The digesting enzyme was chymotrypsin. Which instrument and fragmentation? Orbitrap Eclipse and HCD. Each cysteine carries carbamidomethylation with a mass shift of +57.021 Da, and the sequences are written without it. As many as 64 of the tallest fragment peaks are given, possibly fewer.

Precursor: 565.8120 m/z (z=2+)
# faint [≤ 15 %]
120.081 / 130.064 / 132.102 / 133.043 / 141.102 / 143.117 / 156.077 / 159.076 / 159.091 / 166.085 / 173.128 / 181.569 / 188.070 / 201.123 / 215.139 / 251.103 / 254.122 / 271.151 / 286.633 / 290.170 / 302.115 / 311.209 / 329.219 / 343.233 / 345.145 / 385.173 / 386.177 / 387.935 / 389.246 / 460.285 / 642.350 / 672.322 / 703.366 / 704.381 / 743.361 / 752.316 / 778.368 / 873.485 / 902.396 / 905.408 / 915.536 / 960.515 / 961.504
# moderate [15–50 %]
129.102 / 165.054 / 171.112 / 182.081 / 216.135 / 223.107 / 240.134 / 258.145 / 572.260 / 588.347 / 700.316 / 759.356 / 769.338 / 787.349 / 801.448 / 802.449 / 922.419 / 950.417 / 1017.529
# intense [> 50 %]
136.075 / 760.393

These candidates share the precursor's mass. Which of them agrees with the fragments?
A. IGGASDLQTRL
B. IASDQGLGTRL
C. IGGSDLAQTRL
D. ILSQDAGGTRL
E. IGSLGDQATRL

E, i.e. IGSLGDQATRL. Counting the matched b and y ions gives 5 for A, 4 for B, 6 for C, 3 for D and 11 for E.

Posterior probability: 99%
Fragment matches: 132.10 is y1, 389.25 is y3, 460.29 is y4, 588.35 is y5, 703.37 is y6, 760.39 is y7, 873.49 is y8, 960.52 is y9, 1017.53 is y10, 171.11 is b2, 258.15 is b3, 743.36 is y7-NH3, 240.13 is b3-H2O, 143.12 is a2